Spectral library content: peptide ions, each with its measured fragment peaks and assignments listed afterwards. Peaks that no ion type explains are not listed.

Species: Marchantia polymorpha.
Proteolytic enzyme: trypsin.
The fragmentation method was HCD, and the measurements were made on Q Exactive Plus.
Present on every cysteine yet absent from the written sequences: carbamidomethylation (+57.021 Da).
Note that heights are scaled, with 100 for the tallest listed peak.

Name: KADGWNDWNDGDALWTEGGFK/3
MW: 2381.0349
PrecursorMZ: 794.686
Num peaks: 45
120.081 7 imm(F)
129.102 26 y1-18
130.086 4 y1-17
147.112 10 y1
159.091 72 imm(W)
173.055 5 int DG
200.139 5 b2
230.076 10 int ND
288.082 8 int DGD
294.180 6 y2
315.165 7 b3
351.201 7 y3
402.125 8 int NDGD
404.186 9 y7-17^2
408.223 29 y4
412.699 4 y7^2
416.156 6 int WND
519.255 4 y5-18
537.265 20 y5
558.266 13 b5
593.235 5 b10-17^2
601.743 5 b10^2
638.313 60 y6
655.278 4 b6-17
672.307 7 b6
679.254 10 b12-17^2
687.768 7 b12^2
714.772 5 b13-17^2
723.282 4 b13^2
787.334 28 b7
806.381 6 y7-18
824.391 100 y7
937.476 28 y8
973.412 14 b8
1008.511 18 y9
1087.458 7 b9
1123.539 7 y10
1180.559 10 y11
1202.480 4 b10
1295.588 8 y12
1374.532 7 b12
1409.624 4 y13
1428.542 4 b13-17
1445.563 10 b13
1558.662 5 b14
Est. probability: 99%

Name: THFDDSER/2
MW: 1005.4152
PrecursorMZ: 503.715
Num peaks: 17
102.055 3 imm(E)
110.071 21 imm(H)
112.087 4 imm(R-17)
158.092 4 y1-17
175.119 39 y1
211.119 12 a2
221.103 5 b2-18
239.114 71 b2
285.134 3 int HF
304.160 6 y2
386.180 8 b3
391.193 18 y3
453.190 48 y7^2
494.708 5 precursor-18^2
506.220 16 y4
621.246 23 y5
768.314 100 y6
Est. probability: 99%

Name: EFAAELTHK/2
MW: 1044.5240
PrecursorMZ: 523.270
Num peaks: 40
102.055 8 a1
110.071 18 imm(H)
115.087 10 int AA-28
120.081 30 imm(F)
129.102 8 y1-18
130.086 9 y1-17
143.082 14 int AA
147.113 18 y1
173.092 4 int AE-28
191.118 6 int FA-28
201.086 12 int AE
219.113 5 int FA
239.114 9 int TH
249.123 100 a2
259.108 24 b2-18
266.161 16 y2-18
272.124 7 int AAE
277.118 27 b2
284.171 36 y2
305.171 5 y5-18^2
314.175 3 y5^2
330.144 52 b3-18
348.153 8 b3
349.694 17 y6^2
352.195 3 int LTH
367.207 3 y3-18
385.216 54 y3
401.182 20 b4-18
458.747 9 y8^2
480.292 6 y4-18
481.239 3 int ELTH
498.303 34 y4
514.263 47 precursor-18^2
530.222 7 b5-18
609.336 16 y5-18
627.345 55 y5
680.371 9 y6-18
698.382 68 y6
751.407 8 y7-18
769.419 90 y7
Est. probability: 99%